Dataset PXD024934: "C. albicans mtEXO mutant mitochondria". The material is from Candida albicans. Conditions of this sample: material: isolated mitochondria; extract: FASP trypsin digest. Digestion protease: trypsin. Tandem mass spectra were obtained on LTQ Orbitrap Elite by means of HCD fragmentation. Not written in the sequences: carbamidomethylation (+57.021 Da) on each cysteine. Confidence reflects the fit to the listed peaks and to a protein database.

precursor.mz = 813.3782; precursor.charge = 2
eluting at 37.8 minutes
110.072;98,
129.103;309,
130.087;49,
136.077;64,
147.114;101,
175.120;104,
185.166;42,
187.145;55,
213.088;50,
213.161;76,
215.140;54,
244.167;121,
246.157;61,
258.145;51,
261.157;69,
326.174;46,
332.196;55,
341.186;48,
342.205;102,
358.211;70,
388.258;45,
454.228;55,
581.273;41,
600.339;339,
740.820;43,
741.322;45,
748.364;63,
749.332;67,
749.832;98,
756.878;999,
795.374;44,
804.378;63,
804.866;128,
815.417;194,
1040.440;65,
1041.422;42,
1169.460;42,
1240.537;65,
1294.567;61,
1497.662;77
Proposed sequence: KSGLAEGYSYTDANK with a sodium ion in place of a proton (+21.982 Da) (unlocalised)
Est. probability: 0.40
Peak annotations:
147.114,y1 +K
261.157,y2 +N
332.196,y3 +A
1040.440,y9
1497.662,y14
749.332,y14++
1294.567,b12
129.103,y1-H2O
130.087,y1-NH3
740.820,y14-NH3++
804.378,prec-H2O++
804.866,prec-NH3++
258.145,int SGL
136.077,Y immonium
741.322,y14-NH3++ 13C
749.832,y14++ 13C